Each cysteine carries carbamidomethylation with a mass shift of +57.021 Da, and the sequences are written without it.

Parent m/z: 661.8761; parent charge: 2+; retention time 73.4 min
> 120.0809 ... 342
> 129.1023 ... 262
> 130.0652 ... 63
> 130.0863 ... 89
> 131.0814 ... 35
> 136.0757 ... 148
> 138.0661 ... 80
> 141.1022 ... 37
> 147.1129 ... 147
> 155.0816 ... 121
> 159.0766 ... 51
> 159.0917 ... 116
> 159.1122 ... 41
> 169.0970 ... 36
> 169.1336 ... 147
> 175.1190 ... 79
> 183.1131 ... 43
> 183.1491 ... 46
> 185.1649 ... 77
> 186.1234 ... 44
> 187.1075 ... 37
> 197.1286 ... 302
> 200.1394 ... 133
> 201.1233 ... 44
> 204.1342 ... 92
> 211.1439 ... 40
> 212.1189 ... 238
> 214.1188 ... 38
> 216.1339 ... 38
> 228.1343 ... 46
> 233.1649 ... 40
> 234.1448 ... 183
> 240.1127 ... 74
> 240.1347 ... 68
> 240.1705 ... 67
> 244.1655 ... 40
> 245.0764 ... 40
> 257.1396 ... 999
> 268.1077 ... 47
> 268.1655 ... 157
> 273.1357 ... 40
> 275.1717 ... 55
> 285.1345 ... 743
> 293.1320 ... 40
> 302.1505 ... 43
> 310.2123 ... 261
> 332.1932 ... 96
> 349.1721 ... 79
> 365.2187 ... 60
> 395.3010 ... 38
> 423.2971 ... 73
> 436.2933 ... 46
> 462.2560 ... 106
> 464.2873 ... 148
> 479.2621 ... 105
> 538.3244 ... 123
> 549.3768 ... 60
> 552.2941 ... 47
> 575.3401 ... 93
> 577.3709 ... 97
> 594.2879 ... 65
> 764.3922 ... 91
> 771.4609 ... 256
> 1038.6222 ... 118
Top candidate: HFPGIPVILDSK [confident, 99%]
Chemical formula: C63H99N15O16 | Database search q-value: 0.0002 | Source protein: Orotidine-5'-phosphate decarboxylase (pyrF, Q73KV7) | Protein positions: 95-106
Peak identities:
Imm-F 120.0809
y1-H2O+ 129.1023
y1-NH3+ 130.0863
y1+ 147.1129
int. PG 155.0816
int. PV-CO 169.1336
int. IP-CO 183.1491
int. PV 197.1286
int. IP 211.1439
y2-H2O+ 216.1339
y2+ 234.1448
a2+ 257.1396
int. PGI 268.1655
b2+ 285.1345
int. FPG 302.1505
int. IPV 310.2123
y3+ 349.1721
int. PGIP 365.2187
int. IPVI 423.2971
y4+ 462.2560
int. PGIPV 464.2873
int. PVILD 538.3244
b5+ 552.2941
y5+ 575.3401
int. PGIPVI 577.3709
y7+ 771.4609
y10+ 1038.6222
Likely co-fragmented peptide: ASVNWGIDFGAGK (2+), giving b2+ 159.0766, y2+ 204.1342, y3+ 275.1717, y4+ 332.1932, y5+ 479.2621, y6+ 594.2879, y8+ 764.3922

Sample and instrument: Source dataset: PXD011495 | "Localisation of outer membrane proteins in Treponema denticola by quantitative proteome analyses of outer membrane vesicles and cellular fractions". Sample origin: Treponema denticola ATCC 35405. Conditions of this sample: strain: ATCC 35405. Digestion enzyme: trypsin. Acquisition instrument: Q Exactive.